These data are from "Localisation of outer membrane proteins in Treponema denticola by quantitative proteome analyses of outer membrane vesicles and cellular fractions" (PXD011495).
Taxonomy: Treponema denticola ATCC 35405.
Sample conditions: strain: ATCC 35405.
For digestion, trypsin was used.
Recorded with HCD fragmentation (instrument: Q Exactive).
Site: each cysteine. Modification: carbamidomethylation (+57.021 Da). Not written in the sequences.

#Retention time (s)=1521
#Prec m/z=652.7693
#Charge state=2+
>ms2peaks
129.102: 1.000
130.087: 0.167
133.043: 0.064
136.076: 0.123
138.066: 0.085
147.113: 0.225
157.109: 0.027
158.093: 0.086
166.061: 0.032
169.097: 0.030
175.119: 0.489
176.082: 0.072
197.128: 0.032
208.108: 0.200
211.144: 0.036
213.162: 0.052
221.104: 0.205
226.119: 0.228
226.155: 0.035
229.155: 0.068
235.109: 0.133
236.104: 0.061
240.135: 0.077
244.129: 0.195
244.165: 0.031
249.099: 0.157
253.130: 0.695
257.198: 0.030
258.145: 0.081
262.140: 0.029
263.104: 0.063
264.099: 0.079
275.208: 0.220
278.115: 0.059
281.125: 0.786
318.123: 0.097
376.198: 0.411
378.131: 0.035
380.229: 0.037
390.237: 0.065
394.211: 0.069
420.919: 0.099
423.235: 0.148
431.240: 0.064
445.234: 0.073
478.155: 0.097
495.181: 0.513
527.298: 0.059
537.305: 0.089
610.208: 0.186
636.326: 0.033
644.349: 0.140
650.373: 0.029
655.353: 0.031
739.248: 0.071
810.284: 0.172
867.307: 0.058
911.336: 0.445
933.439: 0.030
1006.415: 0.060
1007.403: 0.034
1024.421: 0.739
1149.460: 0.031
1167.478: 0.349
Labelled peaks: 175.119 [y1 +R]; 495.181 [y3 +CC]; 610.208 [y4 +D]; 739.248 [y5 +E]; 810.284 [y6 +A]; 911.336 [y7 +T]; 1024.421 [y8 +L]; 1167.478 [y9 +E(me)]; 281.125 [b2 +HE(me)]; 394.211 [b3 +L]; 157.109 [y1-H2O]; 158.093 [y1-NH3]; 318.123 [y2-NH3]; 478.155 [y3-NH3]; 1006.415 [y8-H2O]; 1007.403 [y8-NH3]; 1149.460 [y9-H2O]; 376.198 [b3-H2O]; 253.130 [a2]; 133.043 [imm C(cam)]
Leading candidate: HE(me)LTAEDCCR
Confidence in the match: 90%
Mods: methylation on E2; Formula: C50H81N17O20S2; Theoretical neutral mass: 1303.5285 Da; Precursor error: -3.4 ppm; Bonds covered: 8 of 9; Protein: Oligoendopeptidase F, putative (TDE_2001, Q73L64); Protein positions: 468-477; Taxon: Treponema denticola; Measured neutral mass: 1303.524 Da